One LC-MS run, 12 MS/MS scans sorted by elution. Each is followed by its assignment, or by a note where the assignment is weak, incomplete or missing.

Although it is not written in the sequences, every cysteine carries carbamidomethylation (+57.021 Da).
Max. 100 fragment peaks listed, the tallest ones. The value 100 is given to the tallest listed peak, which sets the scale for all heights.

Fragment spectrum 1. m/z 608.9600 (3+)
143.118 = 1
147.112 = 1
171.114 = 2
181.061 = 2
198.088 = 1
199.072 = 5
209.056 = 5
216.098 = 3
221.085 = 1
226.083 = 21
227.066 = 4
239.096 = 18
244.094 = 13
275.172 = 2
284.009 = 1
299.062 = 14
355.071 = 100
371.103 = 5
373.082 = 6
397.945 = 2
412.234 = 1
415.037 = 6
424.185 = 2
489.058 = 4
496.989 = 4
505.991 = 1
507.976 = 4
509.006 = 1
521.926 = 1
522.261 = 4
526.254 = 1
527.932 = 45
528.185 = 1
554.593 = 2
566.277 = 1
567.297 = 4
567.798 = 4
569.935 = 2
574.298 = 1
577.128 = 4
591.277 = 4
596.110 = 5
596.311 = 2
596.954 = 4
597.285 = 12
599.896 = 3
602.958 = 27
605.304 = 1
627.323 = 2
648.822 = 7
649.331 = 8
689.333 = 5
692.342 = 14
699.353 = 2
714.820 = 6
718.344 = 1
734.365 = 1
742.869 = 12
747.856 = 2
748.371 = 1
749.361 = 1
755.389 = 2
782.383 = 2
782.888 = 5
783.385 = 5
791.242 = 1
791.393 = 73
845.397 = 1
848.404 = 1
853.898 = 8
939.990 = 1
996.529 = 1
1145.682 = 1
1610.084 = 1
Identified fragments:
* 147.11 = y1
* 275.17 = y2
* 412.23 = y3
* 627.32 = y5
* 755.39 = y6
* 996.53 = y8
* 567.30 = y9++
* 648.82 = y10++
* 692.34 = y11++
* 742.87 = y12++
* 791.39 = y13++
* 527.93 = y13+++
* 848.40 = y14++
* 244.09 = b2
* 734.37 = y12-NH3++
* 782.38 = y13-H2O++
* 782.89 = y13-NH3++
* 226.08 = b2-H2O
* 227.07 = b2-NH3
* 424.19 = b4-H2O
* 216.10 = a2
* 602.96 = precursor-H2O+++
* 699.35 = int. PTSYHL
* 567.80 = y9++ isotope
* 783.39 = y13-NH3++ isotope
Suggested sequence: ENPTSYHLQQSQHQK (confidence 99%)
Mods: none | Chemical formula: C77H117N25O27 | Calculated mass: 1823.8551 Da | Precursor error: +1.7 ppm | Protein match: Transcription factor EB (TFEB, P19484)

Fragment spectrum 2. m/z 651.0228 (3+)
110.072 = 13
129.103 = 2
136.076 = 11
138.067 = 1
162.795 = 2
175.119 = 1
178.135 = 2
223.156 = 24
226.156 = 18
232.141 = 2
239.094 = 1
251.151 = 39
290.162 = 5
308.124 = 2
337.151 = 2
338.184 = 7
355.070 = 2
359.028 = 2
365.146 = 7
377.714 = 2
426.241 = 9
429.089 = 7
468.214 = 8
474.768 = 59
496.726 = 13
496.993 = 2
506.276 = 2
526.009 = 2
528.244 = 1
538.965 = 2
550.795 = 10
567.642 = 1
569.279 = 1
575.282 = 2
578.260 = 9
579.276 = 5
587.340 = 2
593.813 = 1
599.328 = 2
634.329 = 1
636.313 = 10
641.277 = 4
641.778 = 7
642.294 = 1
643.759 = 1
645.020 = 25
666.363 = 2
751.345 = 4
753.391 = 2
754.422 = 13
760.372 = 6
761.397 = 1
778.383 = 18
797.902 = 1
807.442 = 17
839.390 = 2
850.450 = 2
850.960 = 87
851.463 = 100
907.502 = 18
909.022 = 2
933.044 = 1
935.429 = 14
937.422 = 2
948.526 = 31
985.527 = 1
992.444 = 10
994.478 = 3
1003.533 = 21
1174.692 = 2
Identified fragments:
* 175.12 = y1
* 754.42 = y8
* 377.71 = y8++
* 426.24 = y9++
* 948.53 = y10
* 474.77 = y10++
* 587.34 = y12++
* 807.44 = y17++
* 850.96 = y18++
* 567.64 = y18+++
* 907.50 = y19++
* 251.15 = b2
* 338.18 = b3
* 506.28 = b5
* 634.33 = b6
* 778.38 = b8
* 1003.53 = b10
* 550.80 = b11++
* 599.33 = b12++
* 760.37 = b8-H2O
* 985.53 = b10-H2O
* 753.39 = b16-H2O++
* 223.16 = a2
* 645.02 = precursor-H2O+++
* 226.16 = int. PK
* 110.07 = imm. H
* 851.46 = y18++ isotope
Suggested sequence: HISPAQGSPKPPPAASPGVR (confidence 99%)
Mods: none | Chemical formula: C86H139N27O25 | Calculated mass: 1950.0435 Da | Precursor error: +1.6 ppm | Protein match: Transcription factor EB (TFEB, P19484)

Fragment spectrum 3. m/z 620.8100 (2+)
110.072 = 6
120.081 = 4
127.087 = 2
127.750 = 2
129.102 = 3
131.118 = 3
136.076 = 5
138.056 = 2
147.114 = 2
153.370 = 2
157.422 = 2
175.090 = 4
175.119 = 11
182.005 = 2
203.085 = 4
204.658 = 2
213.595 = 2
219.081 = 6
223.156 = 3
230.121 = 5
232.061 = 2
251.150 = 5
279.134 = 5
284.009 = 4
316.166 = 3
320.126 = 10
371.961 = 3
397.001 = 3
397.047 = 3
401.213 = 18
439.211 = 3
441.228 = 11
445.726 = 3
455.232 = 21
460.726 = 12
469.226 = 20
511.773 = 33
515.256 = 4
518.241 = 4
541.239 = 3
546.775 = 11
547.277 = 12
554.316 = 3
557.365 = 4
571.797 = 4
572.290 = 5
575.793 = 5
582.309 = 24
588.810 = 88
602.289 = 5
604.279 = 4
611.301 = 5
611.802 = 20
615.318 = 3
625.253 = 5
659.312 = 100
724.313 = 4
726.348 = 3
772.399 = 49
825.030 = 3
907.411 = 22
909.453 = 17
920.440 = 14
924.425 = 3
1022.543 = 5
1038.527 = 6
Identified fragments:
* 175.12 = y1
* 401.21 = y3
* 515.26 = y4
* 602.29 = y5
* 659.31 = y6
* 772.40 = y7
* 909.45 = y8
* 455.23 = y8++
* 1022.54 = y9
* 511.77 = y9++
* 219.08 = b2
* 469.23 = b4
* 582.31 = b5
* 726.35 = b7
* 920.44 = b9-NH3
* 460.73 = b9-NH3++
* 441.23 = a4
* 554.32 = a5
* 588.81 = precursor-CH4SO++
* 611.80 = precursor-H2O++
* 223.16 = int. LH-CO
* 251.15 = int. LH
* 110.07 = imm. H
Suggested sequence: AM[Oxidation]LHIGSNPER (confidence 99%)
Mods: oxidation on M2 | Chemical formula: C51H85N17O17S | Calculated mass: 1239.6030 Da | Precursor error: +2.0 ppm | Protein match: Transcription factor EB (TFEB, P19484)

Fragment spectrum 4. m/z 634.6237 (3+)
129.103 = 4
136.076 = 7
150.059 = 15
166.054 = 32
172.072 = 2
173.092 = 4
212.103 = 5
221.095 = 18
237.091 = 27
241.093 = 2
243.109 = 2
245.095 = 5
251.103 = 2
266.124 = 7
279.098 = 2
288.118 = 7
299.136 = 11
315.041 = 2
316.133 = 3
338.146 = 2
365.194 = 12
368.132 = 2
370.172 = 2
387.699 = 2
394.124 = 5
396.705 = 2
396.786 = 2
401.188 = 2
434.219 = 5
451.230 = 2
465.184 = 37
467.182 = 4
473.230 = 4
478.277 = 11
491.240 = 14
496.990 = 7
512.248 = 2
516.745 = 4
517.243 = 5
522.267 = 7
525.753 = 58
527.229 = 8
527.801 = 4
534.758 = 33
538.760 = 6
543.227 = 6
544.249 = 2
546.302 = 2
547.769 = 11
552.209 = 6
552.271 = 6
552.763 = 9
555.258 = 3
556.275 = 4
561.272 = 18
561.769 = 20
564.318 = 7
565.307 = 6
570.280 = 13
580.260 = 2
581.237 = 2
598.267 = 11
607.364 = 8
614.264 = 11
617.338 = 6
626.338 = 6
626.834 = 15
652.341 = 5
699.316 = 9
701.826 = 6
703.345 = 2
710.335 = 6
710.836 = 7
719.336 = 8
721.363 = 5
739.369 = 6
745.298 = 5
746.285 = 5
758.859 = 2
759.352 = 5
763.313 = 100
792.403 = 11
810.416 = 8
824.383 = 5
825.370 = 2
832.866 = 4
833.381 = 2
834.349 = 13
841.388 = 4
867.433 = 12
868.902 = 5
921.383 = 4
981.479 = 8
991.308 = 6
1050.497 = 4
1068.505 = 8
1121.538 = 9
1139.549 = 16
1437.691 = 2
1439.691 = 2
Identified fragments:
* 166.05 = y1
* 237.09 = y2
* 368.13 = y3
* 465.18 = y4
* 552.21 = y5
* 763.31 = y7
* 834.35 = y8
* 921.38 = y9
* 266.12 = b3
* 365.19 = b4
* 478.28 = b5
* 565.31 = b6
* 652.34 = b7
* 739.37 = b8
* 810.42 = b9
* 867.43 = b10
* 434.22 = b10++
* 981.48 = b11
* 491.24 = b11++
* 1068.51 = b12
* 534.76 = b12++
* 1139.55 = b13
* 570.28 = b13++
* 1437.69 = b16
* 719.34 = b16++
* 833.38 = b18++
* 868.90 = b19++
* 173.09 = y2-CH4SO
* 401.19 = y4-CH4SO
* 699.32 = y7-CH4SO
* 745.30 = y7-H2O
* 746.29 = y7-NH3
* 721.36 = b8-H2O
* 792.40 = b9-H2O
* 396.71 = b9-H2O++
* 1050.50 = b12-H2O
* 525.75 = b12-H2O++
* 1121.54 = b13-H2O
* 561.27 = b13-H2O++
* 561.77 = b13-NH3++
* 710.34 = b16-H2O++
* 710.84 = b16-NH3++
* 758.86 = b17-H2O++
* 759.35 = b17-NH3++
* 824.38 = b18-H2O++
* 172.07 = int. GN
* 212.10 = int. PN
* 243.11 = int. AGN
* 299.14 = int. PNS
* 316.13 = int. SPM
* 370.17 = int. NSAP
* 527.23 = int. PNSPM
* 598.27 = int. PNSPMA
Suggested sequence: AGHVLSSSAGNSAPNSPMAM[Oxidation] (confidence 60%) / AGHVLSSSAGNSAPNSPM[Oxidation]AM (confidence 40%)
Protein match: Transcription factor EB (TFEB, P19484)

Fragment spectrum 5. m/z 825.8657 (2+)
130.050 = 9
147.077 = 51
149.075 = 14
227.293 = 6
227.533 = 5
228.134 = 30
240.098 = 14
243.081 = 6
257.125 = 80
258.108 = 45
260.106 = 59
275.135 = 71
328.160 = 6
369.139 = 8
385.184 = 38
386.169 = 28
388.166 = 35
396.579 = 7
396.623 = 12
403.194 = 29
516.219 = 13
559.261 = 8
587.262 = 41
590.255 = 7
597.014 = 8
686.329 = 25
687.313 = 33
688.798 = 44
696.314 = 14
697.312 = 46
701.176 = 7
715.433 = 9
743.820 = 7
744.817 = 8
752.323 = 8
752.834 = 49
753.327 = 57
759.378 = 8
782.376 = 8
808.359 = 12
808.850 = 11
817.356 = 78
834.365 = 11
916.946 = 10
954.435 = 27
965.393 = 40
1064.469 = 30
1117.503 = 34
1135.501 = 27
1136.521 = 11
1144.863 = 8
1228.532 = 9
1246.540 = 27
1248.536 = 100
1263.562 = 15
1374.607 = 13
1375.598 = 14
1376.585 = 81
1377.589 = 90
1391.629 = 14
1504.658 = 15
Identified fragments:
* 147.08 = y1
* 275.14 = y2
* 403.19 = y3
* 834.37 = y6
* 965.39 = y7
* 1064.47 = y8
* 1135.50 = y9
* 1263.56 = y10
* 1391.63 = y11
* 696.31 = y11++
* 260.11 = b2
* 388.17 = b3
* 516.22 = b4
* 587.26 = b5
* 686.33 = b6
* 954.44 = b8
* 1117.50 = b9
* 1248.54 = b10
* 1376.59 = b11
* 688.80 = b11++
* 1504.66 = b12
* 752.83 = b12++
* 130.05 = y1-NH3
* 257.13 = y2-H2O
* 258.11 = y2-NH3
* 385.18 = y3-H2O
* 386.17 = y3-NH3
* 1246.54 = y10-NH3
* 1374.61 = y11-NH3
* 243.08 = b2-NH3
* 743.82 = b12-H2O++
* 328.16 = int. QQA
* 1377.59 = b11 isotope
Suggested sequence: MQQQAVMHYMQQQ (confidence 99%)
Mods: none | Chemical formula: C68H107N21O21S3 | Calculated mass: 1649.7113 Da | Precursor error: +3.4 ppm | Protein match: Transcription factor EB (TFEB, P19484)

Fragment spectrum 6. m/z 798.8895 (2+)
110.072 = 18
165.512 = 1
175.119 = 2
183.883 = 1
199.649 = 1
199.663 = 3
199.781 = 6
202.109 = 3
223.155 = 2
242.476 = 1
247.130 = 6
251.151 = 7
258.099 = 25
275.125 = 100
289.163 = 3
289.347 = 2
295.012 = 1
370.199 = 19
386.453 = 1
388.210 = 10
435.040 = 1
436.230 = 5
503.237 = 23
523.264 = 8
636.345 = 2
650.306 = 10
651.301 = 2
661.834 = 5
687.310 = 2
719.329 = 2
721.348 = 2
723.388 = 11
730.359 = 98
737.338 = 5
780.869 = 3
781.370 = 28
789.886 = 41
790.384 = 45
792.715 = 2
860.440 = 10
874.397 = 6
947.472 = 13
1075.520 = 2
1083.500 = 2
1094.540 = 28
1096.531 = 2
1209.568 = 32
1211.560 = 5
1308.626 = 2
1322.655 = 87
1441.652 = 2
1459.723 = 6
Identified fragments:
* 175.12 = y1
* 289.16 = y3
* 436.23 = y4
* 523.26 = y5
* 636.35 = y6
* 860.44 = y8
* 947.47 = y9
* 1094.54 = y10
* 1209.57 = y11
* 1322.66 = y12
* 661.83 = y12++
* 1459.72 = y13
* 730.36 = y13++
* 275.13 = b2
* 388.21 = b3
* 503.24 = b4
* 650.31 = b5
* 737.34 = b6
* 874.40 = b7
* 1308.63 = b11
* 721.35 = y13-H2O++
* 370.20 = b3-H2O
* 719.33 = b6-H2O
* 247.13 = a2
* 789.89 = precursor-H2O++
* 223.16 = int. HL-CO
* 251.15 = int. HL
* 110.07 = imm. H
* 790.38 = precursor-H2O++ isotope
Suggested sequence: HHLDFSHSLSFGGR (confidence 99%)
Mods: none | Chemical formula: C71H101N23O20 | Calculated mass: 1595.7593 Da | Precursor error: +3.2 ppm | Protein match: Transcription factor EB (TFEB, P19484)

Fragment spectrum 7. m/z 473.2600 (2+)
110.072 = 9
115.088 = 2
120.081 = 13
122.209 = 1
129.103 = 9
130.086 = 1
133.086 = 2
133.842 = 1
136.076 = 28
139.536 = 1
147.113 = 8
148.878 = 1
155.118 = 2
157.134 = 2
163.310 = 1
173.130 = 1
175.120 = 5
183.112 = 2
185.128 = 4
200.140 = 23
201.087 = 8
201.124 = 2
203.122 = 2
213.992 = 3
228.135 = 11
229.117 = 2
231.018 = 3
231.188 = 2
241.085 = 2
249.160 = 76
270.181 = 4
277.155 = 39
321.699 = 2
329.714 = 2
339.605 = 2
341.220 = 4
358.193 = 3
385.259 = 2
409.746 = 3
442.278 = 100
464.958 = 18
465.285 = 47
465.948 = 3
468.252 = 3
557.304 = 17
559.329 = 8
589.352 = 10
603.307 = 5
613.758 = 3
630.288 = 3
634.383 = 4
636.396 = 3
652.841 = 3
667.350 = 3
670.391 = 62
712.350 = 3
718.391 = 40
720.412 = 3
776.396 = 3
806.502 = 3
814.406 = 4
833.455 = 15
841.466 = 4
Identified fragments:
* 175.12 = y1
* 385.26 = y3
* 442.28 = y4
* 557.30 = y5
* 670.39 = y6
* 120.08 = imm. F
Suggested sequence: QFLN[Deamidated]GPLR (confidence 90%)
Mods: deamidation on N4 | Chemical formula: C43H68N12O12 | Calculated mass: 944.5080 Da | Precursor error: -2.7 ppm

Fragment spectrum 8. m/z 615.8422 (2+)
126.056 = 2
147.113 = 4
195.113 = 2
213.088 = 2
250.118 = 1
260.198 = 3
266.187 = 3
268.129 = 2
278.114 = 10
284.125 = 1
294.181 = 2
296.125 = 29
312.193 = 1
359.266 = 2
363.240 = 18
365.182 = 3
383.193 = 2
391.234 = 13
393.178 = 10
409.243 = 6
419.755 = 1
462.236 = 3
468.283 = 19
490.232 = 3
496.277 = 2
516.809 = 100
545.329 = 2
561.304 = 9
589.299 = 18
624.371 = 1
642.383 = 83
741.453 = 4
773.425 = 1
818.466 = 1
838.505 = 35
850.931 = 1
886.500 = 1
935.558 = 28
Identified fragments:
* 147.11 = y1
* 260.20 = y2
* 359.27 = y3
* 545.33 = y5
* 642.38 = y6
* 741.45 = y7
* 838.51 = y8
* 419.76 = y8++
* 935.56 = y9
* 468.28 = y9++
* 516.81 = y10++
* 296.13 = b3
* 393.18 = b4
* 490.23 = b5
* 589.30 = b6
* 624.37 = y6-H2O
* 278.11 = b3-H2O
* 268.13 = a3
* 365.18 = a4
* 462.24 = a5
* 561.30 = a6
* 195.11 = int. PP
* 284.13 = int. PGE
* 294.18 = int. PPV
* 383.19 = int. VPGE
* 391.23 = int. PPPV
* 496.28 = int. PGEVL
Suggested sequence: [Gln->pyro-Glu]-QSPPPVPGEVLK (confidence 99%)
Mods: cyclisation to pyroglutamate on the N-terminus | Chemical formula: C57H91N13O17 | Calculated mass: 1229.6656 Da | Precursor error: +3.5 ppm | Protein match: Transcription factor EB (TFEB, P19484)

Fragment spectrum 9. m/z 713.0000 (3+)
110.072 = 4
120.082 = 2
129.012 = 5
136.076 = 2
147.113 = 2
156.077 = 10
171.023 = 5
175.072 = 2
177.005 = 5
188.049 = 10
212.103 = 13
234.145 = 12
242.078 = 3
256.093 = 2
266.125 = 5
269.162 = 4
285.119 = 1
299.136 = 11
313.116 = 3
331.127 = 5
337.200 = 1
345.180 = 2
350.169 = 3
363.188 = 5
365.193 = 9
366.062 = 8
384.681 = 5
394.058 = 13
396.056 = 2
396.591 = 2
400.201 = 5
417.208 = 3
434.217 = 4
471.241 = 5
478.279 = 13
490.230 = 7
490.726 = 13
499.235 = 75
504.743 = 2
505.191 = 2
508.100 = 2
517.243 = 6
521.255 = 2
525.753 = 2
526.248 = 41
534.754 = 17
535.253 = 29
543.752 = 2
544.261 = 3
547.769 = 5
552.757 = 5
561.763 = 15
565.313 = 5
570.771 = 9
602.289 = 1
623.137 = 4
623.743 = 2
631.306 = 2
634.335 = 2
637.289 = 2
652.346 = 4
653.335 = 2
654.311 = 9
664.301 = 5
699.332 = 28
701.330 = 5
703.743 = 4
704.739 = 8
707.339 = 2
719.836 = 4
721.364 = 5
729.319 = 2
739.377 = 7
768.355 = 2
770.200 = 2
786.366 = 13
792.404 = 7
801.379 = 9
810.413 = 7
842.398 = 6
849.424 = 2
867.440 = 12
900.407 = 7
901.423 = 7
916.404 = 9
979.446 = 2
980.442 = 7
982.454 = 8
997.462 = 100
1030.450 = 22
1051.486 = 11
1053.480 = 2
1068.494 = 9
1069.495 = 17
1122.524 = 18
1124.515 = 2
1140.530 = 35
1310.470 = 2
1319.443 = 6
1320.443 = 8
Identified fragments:
* 156.08 = y1
* 269.16 = y2
* 400.20 = y3
* 471.24 = y4
* 602.29 = y5
* 699.33 = y6
* 350.17 = y6++
* 786.37 = y7
* 900.41 = y8
* 997.46 = y9
* 499.24 = y9++
* 1068.49 = y10
* 534.75 = y10++
* 664.30 = y13++
* 266.13 = b3
* 365.19 = b4
* 478.28 = b5
* 565.31 = b6
* 652.35 = b7
* 739.38 = b8
* 810.41 = b9
* 867.44 = b10
* 434.22 = b10++
* 982.45 = b11
* 1069.50 = b12
* 535.25 = b12++
* 1140.53 = b13
* 570.77 = b13++
* 719.84 = b16++
* 768.36 = b17++
* 384.68 = y7-H2O++
* 979.45 = y9-H2O
* 980.44 = y9-NH3
* 490.23 = y9-H2O++
* 490.73 = y9-NH3++
* 525.75 = y10-H2O++
* 634.34 = b7-H2O
* 721.36 = b8-H2O
* 792.40 = b9-H2O
* 849.42 = b10-H2O
* 1051.49 = b12-H2O
* 526.25 = b12-H2O++
* 1122.52 = b13-H2O
* 561.76 = b13-H2O++
* 337.20 = a4
* 175.07 = int. SS
* 212.10 = int. PN
* 299.14 = int. PNS
* 331.13 = int. SAGN[Deamidated]
* 544.26 = int. PMAML
* 110.07 = imm. H
Suggested sequence: AGHVLSSSAGN[Deamidated]SAPNSPMAMLH (confidence 99%)
Mods: deamidation on N11 | Chemical formula: C88H141N27O31S2 | Calculated mass: 2135.9728 Da | Precursor error: +2.5 ppm | Protein match: Transcription factor EB (TFEB, P19484)

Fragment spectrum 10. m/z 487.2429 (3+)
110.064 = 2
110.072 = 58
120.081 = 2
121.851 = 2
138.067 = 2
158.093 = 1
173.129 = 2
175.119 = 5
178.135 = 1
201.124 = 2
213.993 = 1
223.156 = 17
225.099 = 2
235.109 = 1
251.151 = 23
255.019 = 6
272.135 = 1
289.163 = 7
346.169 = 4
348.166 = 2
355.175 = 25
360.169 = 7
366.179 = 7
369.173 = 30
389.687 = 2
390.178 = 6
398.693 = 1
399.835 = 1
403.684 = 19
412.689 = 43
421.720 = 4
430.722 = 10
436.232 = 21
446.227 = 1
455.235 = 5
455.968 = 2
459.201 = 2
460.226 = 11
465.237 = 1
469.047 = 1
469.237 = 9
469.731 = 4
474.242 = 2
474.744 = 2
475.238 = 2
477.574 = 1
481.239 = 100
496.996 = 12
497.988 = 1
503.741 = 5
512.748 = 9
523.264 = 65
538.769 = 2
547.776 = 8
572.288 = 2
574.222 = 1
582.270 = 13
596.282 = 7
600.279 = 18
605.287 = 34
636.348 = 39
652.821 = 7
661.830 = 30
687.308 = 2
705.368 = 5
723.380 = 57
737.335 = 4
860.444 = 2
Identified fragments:
* 175.12 = y1
* 289.16 = y3
* 436.23 = y4
* 523.26 = y5
* 636.35 = y6
* 723.38 = y7
* 860.44 = y8
* 430.72 = y8++
* 474.24 = y9++
* 547.78 = y10++
* 605.29 = y11++
* 661.83 = y12++
* 251.15 = b2
* 366.18 = b3
* 600.28 = b5
* 737.34 = b6
* 369.17 = b6++
* 412.69 = b7++
* 512.75 = b9++
* 158.09 = y1-NH3
* 272.14 = y3-NH3
* 705.37 = y7-H2O
* 421.72 = y8-H2O++
* 465.24 = y9-H2O++
* 538.77 = y10-H2O++
* 596.28 = y11-H2O++
* 652.82 = y12-H2O++
* 348.17 = b3-H2O
* 582.27 = b5-H2O
* 360.17 = b6-H2O++
* 403.68 = b7-H2O++
* 460.23 = b8-H2O++
* 503.74 = b9-H2O++
* 223.16 = a2
* 572.29 = a5
* 481.24 = precursor-H2O+++
* 173.13 = int. SL-CO
* 201.12 = int. SL
* 225.10 = int. SH
* 235.11 = int. FS
* 459.20 = int. FSHS
* 110.07 = imm. H
* 120.08 = imm. F
* 474.74 = y9++ isotope
Suggested sequence: HLDFSHSLSFGGR (confidence 99%)
Mods: none | Chemical formula: C65H94N20O19 | Calculated mass: 1458.7004 Da | Precursor error: +4.4 ppm | Protein match: Transcription factor EB (TFEB, P19484)

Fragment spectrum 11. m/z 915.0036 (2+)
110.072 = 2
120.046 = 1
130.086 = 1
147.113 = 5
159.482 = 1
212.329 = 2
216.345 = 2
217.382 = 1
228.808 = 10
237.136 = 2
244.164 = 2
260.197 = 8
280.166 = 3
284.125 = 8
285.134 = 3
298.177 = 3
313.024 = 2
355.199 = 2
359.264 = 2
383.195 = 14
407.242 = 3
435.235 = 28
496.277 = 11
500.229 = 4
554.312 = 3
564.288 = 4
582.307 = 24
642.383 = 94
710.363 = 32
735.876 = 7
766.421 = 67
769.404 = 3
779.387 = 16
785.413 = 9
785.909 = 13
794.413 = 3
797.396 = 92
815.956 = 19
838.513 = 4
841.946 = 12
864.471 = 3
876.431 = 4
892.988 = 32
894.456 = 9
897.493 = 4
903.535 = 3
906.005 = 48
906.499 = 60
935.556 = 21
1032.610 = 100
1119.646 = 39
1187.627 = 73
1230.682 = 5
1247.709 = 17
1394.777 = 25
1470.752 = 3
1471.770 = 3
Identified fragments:
* 147.11 = y1
* 260.20 = y2
* 359.26 = y3
* 642.38 = y6
* 838.51 = y8
* 935.56 = y9
* 1032.61 = y10
* 1119.65 = y11
* 1247.71 = y12
* 1394.78 = y13
* 766.42 = y14++
* 815.96 = y15++
* 864.47 = y16++
* 298.18 = b3
* 435.24 = b4
* 582.31 = b5
* 710.36 = b6
* 797.40 = b7
* 894.46 = b8
* 1187.63 = b11
* 1470.75 = b14
* 735.88 = b14++
* 785.41 = b15++
* 841.95 = b16++
* 130.09 = y1-NH3
* 1230.68 = y12-NH3
* 280.17 = b3-H2O
* 564.29 = b5-H2O
* 779.39 = b7-H2O
* 876.43 = b8-H2O
* 407.24 = a4
* 554.31 = a5
* 769.40 = a7
* 906.01 = precursor-H2O++
* 906.50 = precursor-NH3++
* 237.14 = int. VH
* 284.13 = int. PGE
* 285.13 = int. HF
* 383.20 = int. VPGE
* 496.28 = int. PGEVL
* 500.23 = int. HFQS
* 110.07 = imm. H
* 785.91 = b15++ isotope
Suggested sequence: TPVHFQSPPPVPGEVLK (confidence 99%)
Mods: none | Chemical formula: C86H133N21O23 | Calculated mass: 1827.9883 Da | Precursor error: +2.4 ppm | Protein match: Transcription factor EB (TFEB, P19484)

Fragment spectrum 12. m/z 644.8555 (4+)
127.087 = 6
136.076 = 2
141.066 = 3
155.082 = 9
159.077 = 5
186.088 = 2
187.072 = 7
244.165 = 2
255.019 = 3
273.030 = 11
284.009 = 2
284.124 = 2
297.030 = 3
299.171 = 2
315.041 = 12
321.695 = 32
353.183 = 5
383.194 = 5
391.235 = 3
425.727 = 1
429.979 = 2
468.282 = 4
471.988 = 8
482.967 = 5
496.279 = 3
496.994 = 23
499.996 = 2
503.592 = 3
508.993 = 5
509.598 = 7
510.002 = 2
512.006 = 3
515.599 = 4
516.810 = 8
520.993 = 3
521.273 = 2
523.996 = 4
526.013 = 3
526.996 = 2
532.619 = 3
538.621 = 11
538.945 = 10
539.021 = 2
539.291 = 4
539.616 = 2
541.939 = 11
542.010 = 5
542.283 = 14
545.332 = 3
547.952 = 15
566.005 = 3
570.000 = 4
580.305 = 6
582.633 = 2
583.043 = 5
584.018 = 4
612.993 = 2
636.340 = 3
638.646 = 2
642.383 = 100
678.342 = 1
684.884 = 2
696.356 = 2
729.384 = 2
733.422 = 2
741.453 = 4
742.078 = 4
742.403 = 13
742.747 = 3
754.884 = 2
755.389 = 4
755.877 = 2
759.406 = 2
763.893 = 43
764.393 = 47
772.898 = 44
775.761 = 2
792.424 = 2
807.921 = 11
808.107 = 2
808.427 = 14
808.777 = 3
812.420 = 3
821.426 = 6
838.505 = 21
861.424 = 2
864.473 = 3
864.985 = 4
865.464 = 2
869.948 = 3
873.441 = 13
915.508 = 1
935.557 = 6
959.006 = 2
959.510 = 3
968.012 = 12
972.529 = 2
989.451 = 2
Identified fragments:
* 545.33 = y5
* 642.38 = y6
* 321.70 = y6++
* 741.45 = y7
* 838.51 = y8
* 935.56 = y9
* 468.28 = y9++
* 516.81 = y10++
* 864.47 = y16++
* 742.08 = y21+++
* 775.76 = y22+++
* 808.11 = y23+++
* 155.08 = b2
* 353.18 = b4
* 521.27 = b6
* 729.38 = b14++
* 772.90 = b15++
* 821.43 = b16++
* 869.95 = b17++
* 968.01 = b19++
* 763.89 = b15-H2O++
* 812.42 = b16-H2O++
* 959.01 = b19-H2O++
* 127.09 = a2
* 159.08 = int. GE-CO
* 187.07 = int. GE
* 284.12 = int. PGE
* 299.17 = int. AIN
* 383.19 = int. VPGE
* 391.24 = int. PPPV
* 496.28 = int. PGEVL
* 764.39 = b15-H2O++ isotope
* 959.51 = b19-H2O++ isotope
Suggested sequence: GPPTPAINTPVHFQSPPPVPGEVLK (confidence 99%)
Mods: none | Chemical formula: C120H186N30O33 | Calculated mass: 2575.3799 Da | Precursor error: +5.1 ppm | Protein match: Transcription factor EB (TFEB, P19484)

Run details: The sample originates from Homo sapiens. Fragmentation was carried out by HCD.